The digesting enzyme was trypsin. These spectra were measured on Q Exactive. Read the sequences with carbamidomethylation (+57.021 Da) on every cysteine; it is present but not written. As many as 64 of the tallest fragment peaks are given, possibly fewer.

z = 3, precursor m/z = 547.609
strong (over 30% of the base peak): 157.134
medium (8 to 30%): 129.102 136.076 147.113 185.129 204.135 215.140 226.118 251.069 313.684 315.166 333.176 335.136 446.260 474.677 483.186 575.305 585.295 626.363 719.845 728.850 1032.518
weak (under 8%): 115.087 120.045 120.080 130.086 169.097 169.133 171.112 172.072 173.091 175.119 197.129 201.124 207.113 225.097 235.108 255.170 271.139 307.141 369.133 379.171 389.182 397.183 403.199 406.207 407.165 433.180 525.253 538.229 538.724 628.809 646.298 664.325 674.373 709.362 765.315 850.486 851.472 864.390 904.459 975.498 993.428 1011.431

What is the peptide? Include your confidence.
AIEASHGATEVEIEGK - 99%

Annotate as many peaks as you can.
a2 157.134; y2 204.135; y1-H2O 129.102; b2 185.129; y10 1032.518; y14-H2O++ 719.845; y3 333.176; y14++ 728.850; y4 446.260; y11++ 585.295; y3-H2O 315.166; y1 147.113; y5 575.305; y12++ 628.809; y6 674.373; y1-NH3 130.086; y13++ 664.325; internal-SH 225.097; y8 904.459; internal-AT 173.091; y9 975.498

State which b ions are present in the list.
b2.